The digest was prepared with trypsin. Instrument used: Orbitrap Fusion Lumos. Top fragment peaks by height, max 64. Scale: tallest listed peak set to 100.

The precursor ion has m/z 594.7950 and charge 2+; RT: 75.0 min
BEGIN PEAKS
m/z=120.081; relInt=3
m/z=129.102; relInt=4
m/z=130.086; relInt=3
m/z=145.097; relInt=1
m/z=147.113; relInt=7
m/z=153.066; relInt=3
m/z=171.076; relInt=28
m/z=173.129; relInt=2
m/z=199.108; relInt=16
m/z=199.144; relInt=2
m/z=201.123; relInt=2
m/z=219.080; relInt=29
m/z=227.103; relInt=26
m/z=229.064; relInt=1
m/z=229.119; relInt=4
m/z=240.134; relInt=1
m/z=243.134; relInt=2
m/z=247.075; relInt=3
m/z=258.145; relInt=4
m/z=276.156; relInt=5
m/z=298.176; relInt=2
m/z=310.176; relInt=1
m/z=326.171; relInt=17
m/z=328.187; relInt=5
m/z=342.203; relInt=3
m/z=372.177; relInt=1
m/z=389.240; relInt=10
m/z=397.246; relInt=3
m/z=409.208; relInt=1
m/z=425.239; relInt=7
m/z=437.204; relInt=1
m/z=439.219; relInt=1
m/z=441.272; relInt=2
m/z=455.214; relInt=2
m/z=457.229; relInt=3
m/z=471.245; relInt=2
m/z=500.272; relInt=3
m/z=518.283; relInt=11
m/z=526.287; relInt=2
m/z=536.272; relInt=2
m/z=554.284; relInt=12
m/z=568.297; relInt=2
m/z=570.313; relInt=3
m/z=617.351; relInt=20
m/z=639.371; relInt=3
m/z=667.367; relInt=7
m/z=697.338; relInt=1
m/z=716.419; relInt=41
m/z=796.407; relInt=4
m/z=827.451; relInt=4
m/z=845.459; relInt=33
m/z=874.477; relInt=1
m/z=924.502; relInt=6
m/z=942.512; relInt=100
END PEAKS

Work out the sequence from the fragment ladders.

The uncharged mass of the precursor at m/z 594.7950 (2+) is 1187.575 Da.

y series, read from the C-terminus, beginning at water plus a proton (19.018):
y1 147.113: +128.095 = K
y2 276.156: +129.043 = E
y3 389.240: +113.084 = L/I
y4 518.283: +129.043 = E
y5 617.351: +99.068 = V
y6 716.419: +99.068 = V
y7 845.459: +129.040 = E
y8 942.512: +97.053 = P
Intact peptide (MH+) less the final y ion: 246.07 = possibly D + M

Sequence with mass gaps: (246.07 Da)PEVVELEK. I and L are not distinguished.

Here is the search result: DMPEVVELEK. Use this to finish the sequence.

246.07 Da is DM, whose residues add up to 246.067.
Calculated mass 1187.574 Da; observed 1187.575 Da.

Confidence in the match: 99%
Ions assigned:
129.102	y1-H2O
130.086	y1-NH3
147.113	y1
199.108	PE-CO internal
199.144	VV internal
201.123	EV-CO internal
219.080	a2
227.103	PE internal
229.064	b2-H2O
229.119	EV internal
243.134	EL internal
247.075	b2
258.145	y2-H2O
276.156	y2
310.176	EVV-H2O internal
326.171	PEV internal
328.187	EVV internal
342.203	VEL internal
372.177	ELE internal
389.240	y3
425.239	PEVV internal
441.272	VVEL internal
457.229	EVVE internal
471.245	VELE internal
500.272	y4-H2O
518.283	y4
554.284	PEVVE internal
617.351	y5
667.367	PEVVEL internal
716.419	y6
827.451	y7-H2O
845.459	y7
924.502	y8-H2O
942.512	y8